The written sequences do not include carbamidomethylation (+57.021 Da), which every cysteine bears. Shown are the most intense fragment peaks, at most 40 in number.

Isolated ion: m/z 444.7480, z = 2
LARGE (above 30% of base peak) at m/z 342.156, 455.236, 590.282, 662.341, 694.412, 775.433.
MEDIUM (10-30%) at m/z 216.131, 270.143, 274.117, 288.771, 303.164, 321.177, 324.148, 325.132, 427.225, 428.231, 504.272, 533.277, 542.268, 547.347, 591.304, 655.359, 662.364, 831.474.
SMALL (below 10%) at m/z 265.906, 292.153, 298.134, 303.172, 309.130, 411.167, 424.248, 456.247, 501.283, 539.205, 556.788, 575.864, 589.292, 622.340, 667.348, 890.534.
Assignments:
ion	m/z
y6	694.412
b3	342.156
b4	455.236
y3	321.177
y5	547.347
y7	831.474
y3-H2O	303.164
b6	655.359
y2-H2O	216.131
b3-H2O	324.148
Rank 1: GHFLLSSK, probability 99%
Modifications: none; Formula: C41H65N11O11; Calculated monoisotopic mass: 887.4865 Da; Mass error: -5.7 ppm; Explained intensity: 43%; Cleavages seen: 6 of 7; Protein match: E3 ubiquitin-protein ligase TRIM21 (TRIM21, P19474); Residues: 367-374; Species: Homo sapiens; Measured neutral mass: 887.481 Da

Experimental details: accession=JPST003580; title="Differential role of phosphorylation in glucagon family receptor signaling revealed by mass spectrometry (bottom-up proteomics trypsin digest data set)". The sample is from Homo sapiens. The protease here was trypsin.